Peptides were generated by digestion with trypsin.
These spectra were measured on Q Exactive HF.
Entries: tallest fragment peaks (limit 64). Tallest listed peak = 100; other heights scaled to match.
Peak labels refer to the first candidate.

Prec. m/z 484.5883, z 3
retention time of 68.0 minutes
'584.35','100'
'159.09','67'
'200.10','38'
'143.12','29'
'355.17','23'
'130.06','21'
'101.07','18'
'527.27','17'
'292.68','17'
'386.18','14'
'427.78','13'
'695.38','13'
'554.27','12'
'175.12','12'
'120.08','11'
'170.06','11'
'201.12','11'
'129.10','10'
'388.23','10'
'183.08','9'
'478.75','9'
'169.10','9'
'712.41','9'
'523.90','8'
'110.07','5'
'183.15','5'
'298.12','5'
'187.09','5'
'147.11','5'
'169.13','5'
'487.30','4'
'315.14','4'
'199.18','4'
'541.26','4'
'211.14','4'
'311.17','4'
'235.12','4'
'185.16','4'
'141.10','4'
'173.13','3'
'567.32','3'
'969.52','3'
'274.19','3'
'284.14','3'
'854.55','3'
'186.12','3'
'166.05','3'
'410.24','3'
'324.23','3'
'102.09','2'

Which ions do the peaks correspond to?
175.12 -> y1 +R; 274.19 -> y2 +V; 388.23 -> y3 +N; 487.30 -> y4 +V; 584.35 -> y5 +P; 292.68 -> y5++; 712.41 -> y6 +Q; 969.52 -> y8 +AW; 200.10 -> b2 +AQ; 386.18 -> b3 +W; 554.27 -> b5 +PA; 567.32 -> y5-NH3; 695.38 -> y6-NH3; 183.08 -> b2-NH3; 141.10 -> internal PA-CO; 169.10 -> internal PA; 284.14 -> internal WP; 311.17 -> internal PVN; 315.14 -> internal QW; 355.17 -> internal WPA; 410.24 -> internal PVNV; 541.26 -> internal WPAW; 101.07 -> imm Q; 159.09 -> imm W

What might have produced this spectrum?
AQWPAWQPVNVR
P(correct): 0.99
Other candidates: nothing close

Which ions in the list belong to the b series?
b2, b3 and b5.

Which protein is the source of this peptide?
Spondin-1 (Spon1, Q8VCC9), residues 287 to 298; the same sequence is also encoded elsewhere (other genes: 1).

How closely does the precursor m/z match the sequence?
Expected m/z 484.5896; deviation -2.7 ppm.